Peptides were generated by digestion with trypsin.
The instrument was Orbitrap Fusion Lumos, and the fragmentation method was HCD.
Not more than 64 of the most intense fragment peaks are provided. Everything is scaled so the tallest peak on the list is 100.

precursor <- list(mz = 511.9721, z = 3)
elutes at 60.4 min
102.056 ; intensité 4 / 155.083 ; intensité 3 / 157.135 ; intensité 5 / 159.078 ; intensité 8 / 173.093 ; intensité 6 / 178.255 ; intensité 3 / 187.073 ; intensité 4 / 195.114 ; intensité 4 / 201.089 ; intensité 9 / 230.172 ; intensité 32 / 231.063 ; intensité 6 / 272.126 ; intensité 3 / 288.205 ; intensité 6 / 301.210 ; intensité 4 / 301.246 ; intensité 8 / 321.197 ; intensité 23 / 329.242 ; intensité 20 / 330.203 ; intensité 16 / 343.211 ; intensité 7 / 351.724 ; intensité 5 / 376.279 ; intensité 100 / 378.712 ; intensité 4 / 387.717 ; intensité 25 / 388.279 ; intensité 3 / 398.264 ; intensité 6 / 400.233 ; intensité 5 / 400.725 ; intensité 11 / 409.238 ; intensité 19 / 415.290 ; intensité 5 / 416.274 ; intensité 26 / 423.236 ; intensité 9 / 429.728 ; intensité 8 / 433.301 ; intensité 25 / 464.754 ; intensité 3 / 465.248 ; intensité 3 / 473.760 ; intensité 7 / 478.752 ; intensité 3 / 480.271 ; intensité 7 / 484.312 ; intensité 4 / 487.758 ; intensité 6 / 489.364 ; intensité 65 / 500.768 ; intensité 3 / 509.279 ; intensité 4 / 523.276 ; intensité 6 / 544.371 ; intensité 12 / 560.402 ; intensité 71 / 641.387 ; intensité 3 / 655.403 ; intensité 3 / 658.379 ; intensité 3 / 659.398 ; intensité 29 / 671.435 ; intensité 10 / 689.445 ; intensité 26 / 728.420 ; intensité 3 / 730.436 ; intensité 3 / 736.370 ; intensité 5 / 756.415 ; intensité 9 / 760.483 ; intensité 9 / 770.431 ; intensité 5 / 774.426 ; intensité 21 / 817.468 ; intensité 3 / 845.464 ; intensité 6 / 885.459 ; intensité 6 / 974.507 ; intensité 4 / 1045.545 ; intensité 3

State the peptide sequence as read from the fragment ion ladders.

With a charge of 3+, the precursor at m/z 511.9721 amounts to 1532.894 Da as a neutral molecule.

y ladder, read from the C-terminal end, beginning with water plus a proton (19.018):
y1 376.279: +357.261 = K(+229.16)
y2 489.364: +113.085 = L/I
y3 560.402: +71.038 = A
y4 689.445: +129.043 = E
y5 760.483: +71.038 = A
Interval from the last y ion to the full peptide (MH+): 773.42 = a gap that this step does not resolve

Series: b; read from: N-terminus; start: a proton (1.007):
b? 544.371: +543.364 = a gap that this step does not resolve
b? 659.398: +115.027 = D
b? 774.426: +115.028 = D
b? 845.464: +71.038 = A
b? 974.507: +129.043 = E
b? 1045.545: +71.038 = A
Gap between the last b ion and the whole peptide (MH+, less water): 470.35 = a gap that fits K(+229.16) + L/I (order open)

Reading, N- to C-terminus: (543.364 Da)DDAEALK(+229.16) (unresolved stretches are given as masses). Mass does not tell L from I, so L stands for either.

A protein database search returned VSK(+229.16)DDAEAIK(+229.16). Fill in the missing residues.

The gap of 543.364 is VSK(+229.16), calculated 543.358.
Peptide mass: 1532.882 Da (calculated).

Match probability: 0.99
Ions assigned: imm(E) at 102.06 | DA-CO internal at 159.08 | AE-CO internal at 173.09 | DA internal at 187.07 | AE internal at 201.09 | intact tag at 230.17 | DD internal at 231.06 | AEA internal at 272.13 | b4-H2O 2+ at 321.20 | b4 2+ at 330.20 | y1 at 376.28 | b5-H2O 2+ at 378.71 | b5 2+ at 387.72 | b6 2+ at 423.24 | b7-H2O 2+ at 478.75 | b7 2+ at 487.76 | y2 at 489.36 | b8 2+ at 523.28 | b3 at 544.37 | y3 at 560.40 | b4-H2O at 641.39 | b4 at 659.40 | y4-H2O at 671.44 | y4 at 689.45 | b5-H2O at 756.42 | y5 at 760.48 | b5 at 774.43 | a6 at 817.47 | b6 at 845.46 | b7 at 974.51 | b8 at 1045.55